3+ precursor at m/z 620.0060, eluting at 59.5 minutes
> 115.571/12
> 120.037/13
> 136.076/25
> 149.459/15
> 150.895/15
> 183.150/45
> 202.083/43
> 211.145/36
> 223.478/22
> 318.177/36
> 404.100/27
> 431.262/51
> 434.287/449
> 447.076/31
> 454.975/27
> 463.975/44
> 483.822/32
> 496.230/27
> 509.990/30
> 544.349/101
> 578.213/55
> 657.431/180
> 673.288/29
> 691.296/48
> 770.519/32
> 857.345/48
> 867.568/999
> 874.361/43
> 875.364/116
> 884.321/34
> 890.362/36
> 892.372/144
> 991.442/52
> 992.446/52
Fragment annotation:
ion	m/z
int. PI-CO	183.150
int. SN	202.083
int. PI	211.145
y3	318.177
y4	431.262
y8^2	434.287
y9^2	483.822
y5	544.349
b5	578.213
y6	657.431
b6-H2O	673.288
b6	691.296
y7	770.519
y8	867.568
b8-H2O	874.361
b8	892.372
b9	991.442
b9 13C	992.446
Ranking:
- MTDETISNVPILILGNK	99%
Modified residues: none
Intensity explained: 82%
Source protein: Small COPII coat GTPase SAR1A (SAR1A, Q9NR31)
Position in protein: 119-135
Organism: Homo sapiens
Observed mass: 1856.996 Da

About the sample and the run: Sample species: Homo sapiens. Acquired with HCD fragmentation.